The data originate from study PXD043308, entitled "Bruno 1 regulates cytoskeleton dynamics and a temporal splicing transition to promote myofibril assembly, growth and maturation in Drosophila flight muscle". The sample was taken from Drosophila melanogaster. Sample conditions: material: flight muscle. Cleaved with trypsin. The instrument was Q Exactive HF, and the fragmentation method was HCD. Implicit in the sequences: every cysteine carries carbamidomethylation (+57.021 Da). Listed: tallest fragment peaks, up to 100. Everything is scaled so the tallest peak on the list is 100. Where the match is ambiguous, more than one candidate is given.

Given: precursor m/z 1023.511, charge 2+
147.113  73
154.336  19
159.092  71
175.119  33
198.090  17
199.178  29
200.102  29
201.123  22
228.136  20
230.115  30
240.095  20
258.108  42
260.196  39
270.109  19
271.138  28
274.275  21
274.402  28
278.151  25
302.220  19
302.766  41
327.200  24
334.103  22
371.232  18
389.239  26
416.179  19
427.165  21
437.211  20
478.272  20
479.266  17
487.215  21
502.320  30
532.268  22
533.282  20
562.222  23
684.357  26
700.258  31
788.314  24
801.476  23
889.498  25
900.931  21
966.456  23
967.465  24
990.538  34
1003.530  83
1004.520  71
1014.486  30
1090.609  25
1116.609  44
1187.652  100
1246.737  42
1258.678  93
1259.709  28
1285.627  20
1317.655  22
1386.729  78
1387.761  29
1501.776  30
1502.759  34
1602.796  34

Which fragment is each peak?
[(147.113, "y1"), (260.196, "y2"), (389.239, "y3"), (502.320, "y4"), (801.476, "y7"), (1003.530, "y9"), (1116.609, "y10"), (1187.652, "y11"), (1258.678, "y12"), (1386.729, "y14"), (1501.776, "y15"), (1602.796, "y16"), (258.108, "b2"), (788.314, "b7"), (371.232, "y3-H2O"), (240.095, "b2-H2O"), (427.165, "b3-NH3"), (700.258, "b6-NH3"), (230.115, "a2"), (1014.486, "parent-H2O²⁺"), (200.102, "internal GAA"), (201.123, "internal LS"), (271.138, "internal GAAA"), (327.200, "internal AAAL"), (159.092, "Imm-W")]

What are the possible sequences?
QEWTDGAAALSDALDLEIK, 99%

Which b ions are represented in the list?
b2 and b7.